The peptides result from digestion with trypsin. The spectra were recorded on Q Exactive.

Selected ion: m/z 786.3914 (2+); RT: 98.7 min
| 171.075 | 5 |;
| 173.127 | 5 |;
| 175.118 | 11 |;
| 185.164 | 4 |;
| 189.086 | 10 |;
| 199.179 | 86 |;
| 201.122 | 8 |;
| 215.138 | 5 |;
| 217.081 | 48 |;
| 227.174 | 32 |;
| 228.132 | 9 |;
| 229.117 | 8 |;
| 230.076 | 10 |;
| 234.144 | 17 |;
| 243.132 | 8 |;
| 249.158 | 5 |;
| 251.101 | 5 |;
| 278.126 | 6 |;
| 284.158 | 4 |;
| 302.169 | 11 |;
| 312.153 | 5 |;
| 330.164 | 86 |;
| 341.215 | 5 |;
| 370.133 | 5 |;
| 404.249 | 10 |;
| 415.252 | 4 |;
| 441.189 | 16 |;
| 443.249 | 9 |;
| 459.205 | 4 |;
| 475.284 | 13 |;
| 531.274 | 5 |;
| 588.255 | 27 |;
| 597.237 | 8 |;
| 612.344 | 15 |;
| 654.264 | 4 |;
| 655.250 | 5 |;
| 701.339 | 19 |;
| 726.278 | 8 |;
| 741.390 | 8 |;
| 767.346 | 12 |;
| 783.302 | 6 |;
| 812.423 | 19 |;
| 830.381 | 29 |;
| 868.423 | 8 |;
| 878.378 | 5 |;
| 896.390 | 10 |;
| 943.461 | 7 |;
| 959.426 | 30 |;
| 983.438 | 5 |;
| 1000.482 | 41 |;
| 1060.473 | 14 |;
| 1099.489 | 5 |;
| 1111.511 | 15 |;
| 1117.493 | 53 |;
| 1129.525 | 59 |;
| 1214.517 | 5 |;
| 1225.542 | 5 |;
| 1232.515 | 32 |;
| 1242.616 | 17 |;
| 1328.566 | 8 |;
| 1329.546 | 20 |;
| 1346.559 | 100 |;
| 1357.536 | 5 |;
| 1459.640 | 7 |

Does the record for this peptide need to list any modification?
No modifications to list.

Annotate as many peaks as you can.
y2+ (234.14) | y4+ (404.25) | y5+ (475.28) | y6+ (612.34) | y7+ (741.39) | y8+ (812.42) | y9+ (943.46) | y10+ (1000.48) | y11+ (1129.53) | y12+ (1242.62) | b2+ (217.08) | b3+ (330.16) | b4+ (443.25) | b12+ (1225.54) | y11-H2O+ (1111.51) | b3-H2O+ (312.15) | a2+ (189.09) | a3+ (302.17) | a4+ (415.25)

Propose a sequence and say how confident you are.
{"TDLIEGMAEHAGISK": "99%"}

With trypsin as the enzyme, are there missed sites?
It has none.

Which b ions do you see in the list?
b2, b3, b4 and b12.